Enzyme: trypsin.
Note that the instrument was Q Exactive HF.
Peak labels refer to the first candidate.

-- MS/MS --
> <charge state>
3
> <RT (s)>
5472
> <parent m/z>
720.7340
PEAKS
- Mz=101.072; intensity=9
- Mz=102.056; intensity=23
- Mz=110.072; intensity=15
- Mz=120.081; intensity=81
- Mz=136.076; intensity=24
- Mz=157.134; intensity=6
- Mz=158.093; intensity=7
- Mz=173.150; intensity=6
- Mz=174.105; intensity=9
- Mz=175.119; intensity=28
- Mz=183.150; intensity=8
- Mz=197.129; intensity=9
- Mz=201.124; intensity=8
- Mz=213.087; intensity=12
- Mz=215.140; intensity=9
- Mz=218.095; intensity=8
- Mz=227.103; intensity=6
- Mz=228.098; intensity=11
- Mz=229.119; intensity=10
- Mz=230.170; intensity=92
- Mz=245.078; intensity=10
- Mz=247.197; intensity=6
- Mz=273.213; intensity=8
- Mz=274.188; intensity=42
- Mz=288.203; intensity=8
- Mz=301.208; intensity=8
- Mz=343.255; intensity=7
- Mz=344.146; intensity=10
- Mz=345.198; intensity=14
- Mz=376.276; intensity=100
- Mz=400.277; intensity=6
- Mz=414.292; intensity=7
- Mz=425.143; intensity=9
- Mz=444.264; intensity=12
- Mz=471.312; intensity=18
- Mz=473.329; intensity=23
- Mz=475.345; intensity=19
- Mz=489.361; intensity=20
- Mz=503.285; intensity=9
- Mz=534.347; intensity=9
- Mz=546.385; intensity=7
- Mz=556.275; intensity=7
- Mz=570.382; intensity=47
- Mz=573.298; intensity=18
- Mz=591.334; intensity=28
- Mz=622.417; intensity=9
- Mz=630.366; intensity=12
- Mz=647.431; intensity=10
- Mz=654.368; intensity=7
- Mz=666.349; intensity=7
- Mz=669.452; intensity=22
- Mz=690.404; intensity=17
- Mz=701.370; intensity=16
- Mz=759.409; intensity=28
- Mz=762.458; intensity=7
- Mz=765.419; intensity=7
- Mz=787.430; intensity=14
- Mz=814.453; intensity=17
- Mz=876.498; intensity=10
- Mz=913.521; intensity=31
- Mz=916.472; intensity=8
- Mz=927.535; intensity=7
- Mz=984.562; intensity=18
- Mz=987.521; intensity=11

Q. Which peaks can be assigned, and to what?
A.
175.119,y1 +R
274.188,y2 +V
573.298,y5 +PSD
787.430,y7 +TL
916.472,y8 +E
301.208,b1 +[+229.1629]-A
471.312,b3 +GL
570.382,b4 +V
669.452,b5 +V
913.521,b7 +ED
984.562,b8 +A
158.093,y1-NH3
556.275,y5-NH3
273.213,a1
344.146,int VED
102.056,E immonium
120.081,F immonium
230.170,tag ion

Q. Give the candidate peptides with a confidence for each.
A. [+229.1629]-AGLVVEDALFETLPSDVR [confident]

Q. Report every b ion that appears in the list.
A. b1, b3, b4, b5, b7 and b8.

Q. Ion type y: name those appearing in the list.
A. y1, y2, y5, y7 and y8.